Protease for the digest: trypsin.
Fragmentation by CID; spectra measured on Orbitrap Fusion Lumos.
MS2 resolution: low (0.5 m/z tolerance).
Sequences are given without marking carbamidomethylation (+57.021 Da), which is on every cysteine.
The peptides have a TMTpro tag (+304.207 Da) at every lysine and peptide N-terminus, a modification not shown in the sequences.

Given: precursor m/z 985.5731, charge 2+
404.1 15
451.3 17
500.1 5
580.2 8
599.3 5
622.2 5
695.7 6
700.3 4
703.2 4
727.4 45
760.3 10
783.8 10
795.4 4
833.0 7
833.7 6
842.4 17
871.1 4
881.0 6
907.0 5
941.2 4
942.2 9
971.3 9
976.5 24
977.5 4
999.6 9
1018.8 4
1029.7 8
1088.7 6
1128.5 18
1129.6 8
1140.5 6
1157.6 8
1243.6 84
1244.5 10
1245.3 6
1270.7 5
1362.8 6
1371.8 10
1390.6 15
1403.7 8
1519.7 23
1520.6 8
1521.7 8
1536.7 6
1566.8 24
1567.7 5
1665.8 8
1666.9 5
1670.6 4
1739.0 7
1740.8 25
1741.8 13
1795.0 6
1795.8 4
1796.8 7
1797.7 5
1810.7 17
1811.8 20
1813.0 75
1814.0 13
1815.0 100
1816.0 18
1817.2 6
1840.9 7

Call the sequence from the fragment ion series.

The precursor m/z of 985.5731 at charge 2+ translates to a neutral mass of 1969.132 Da.

From the C-terminus, the y series, with water plus one proton (19.018) as its origin:
y1 451.3: +432.3 = K(+304.21)
y2 580.2: +128.9 = E
y3 727.4: +147.2 = F
y4 842.4: +115.0 = D
y5 971.3: +128.9 = E
y6 1403.7: +432.4 = K(+304.21)
y7 1566.8: +163.1 = Y
MH+ - last y ion: 403.3 = V with the terminal +304.21

b-ion series, N-terminus onward, starting at 1.007 (a proton):
b1 404.1: +403.1 = V with the terminal +304.21
b3 999.6: +595.5 = a gap, perhaps K(+304.21) + Y
b4 1128.5: +128.9 = E
b5 1243.6: +115.1 = D
b6 1390.6: +147.0 = F
b7 1519.7: +129.1 = E
Last b -> MH+ - H2O (whole peptide): 432.4 = K(+304.21)

Peptide: VYKEDFEK | calculated mass: 1969.134 Da.

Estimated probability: 99%
Fragment ions: 404.1 -> b1; 451.3 -> y1; 580.2 -> y2; 727.4 -> y3; 760.3 -> b7(2+); 783.8 -> y7(2+); 842.4 -> y4; 971.3 -> y5; 976.5 -> precursor-H2O(2+); 999.6 -> b3; 1128.5 -> b4; 1129.6 -> b4 isotope; 1243.6 -> b5; 1244.5 -> b5 isotope; 1362.8 -> a6; 1390.6 -> b6; 1403.7 -> y6; 1519.7 -> b7; 1520.6 -> b7 isotope; 1566.8 -> y7; 1567.7 -> y7 isotope